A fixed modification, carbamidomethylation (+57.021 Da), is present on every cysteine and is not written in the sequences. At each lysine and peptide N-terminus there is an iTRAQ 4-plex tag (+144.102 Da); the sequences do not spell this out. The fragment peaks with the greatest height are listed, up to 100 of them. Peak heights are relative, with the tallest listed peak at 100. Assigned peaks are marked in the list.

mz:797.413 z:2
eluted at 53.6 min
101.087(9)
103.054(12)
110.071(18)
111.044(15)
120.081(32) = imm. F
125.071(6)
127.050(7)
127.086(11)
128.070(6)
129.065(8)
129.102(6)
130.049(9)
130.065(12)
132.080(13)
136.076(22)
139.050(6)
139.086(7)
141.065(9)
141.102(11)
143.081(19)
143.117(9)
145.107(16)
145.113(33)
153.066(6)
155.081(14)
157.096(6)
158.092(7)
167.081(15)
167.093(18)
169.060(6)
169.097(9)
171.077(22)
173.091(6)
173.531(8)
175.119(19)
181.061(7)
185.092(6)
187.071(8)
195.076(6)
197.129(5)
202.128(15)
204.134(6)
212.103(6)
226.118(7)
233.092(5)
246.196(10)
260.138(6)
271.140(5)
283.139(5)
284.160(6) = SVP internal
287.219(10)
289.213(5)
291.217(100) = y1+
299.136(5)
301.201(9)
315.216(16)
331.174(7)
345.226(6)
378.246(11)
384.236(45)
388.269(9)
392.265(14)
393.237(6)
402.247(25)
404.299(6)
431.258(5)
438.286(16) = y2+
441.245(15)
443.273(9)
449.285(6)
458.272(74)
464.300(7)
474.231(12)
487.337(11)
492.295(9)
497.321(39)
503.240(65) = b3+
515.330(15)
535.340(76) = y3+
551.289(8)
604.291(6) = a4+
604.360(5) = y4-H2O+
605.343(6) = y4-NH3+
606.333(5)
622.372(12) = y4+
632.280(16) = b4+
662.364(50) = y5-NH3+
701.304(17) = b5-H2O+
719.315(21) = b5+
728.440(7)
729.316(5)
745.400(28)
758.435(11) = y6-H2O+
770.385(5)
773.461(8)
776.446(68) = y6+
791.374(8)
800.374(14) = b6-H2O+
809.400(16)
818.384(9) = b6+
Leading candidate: WGDESVPGSPFK
Match confidence: 99%
Mods: only the fixed ones
Share of listed intensity explained: 35%
Bonds covered: 8 of 11
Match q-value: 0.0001
Organism: Homo sapiens
Precursor neutral mass: 1592.811 Da

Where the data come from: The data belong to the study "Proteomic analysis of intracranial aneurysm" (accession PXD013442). Source species: Homo sapiens. Experimental condition: material: brain vessel tissue; groups in itraq mix: control and three intracranial aneurysm subgroups (pooled). The protease used was trypsin. Instrument: LTQ Orbitrap, HCD.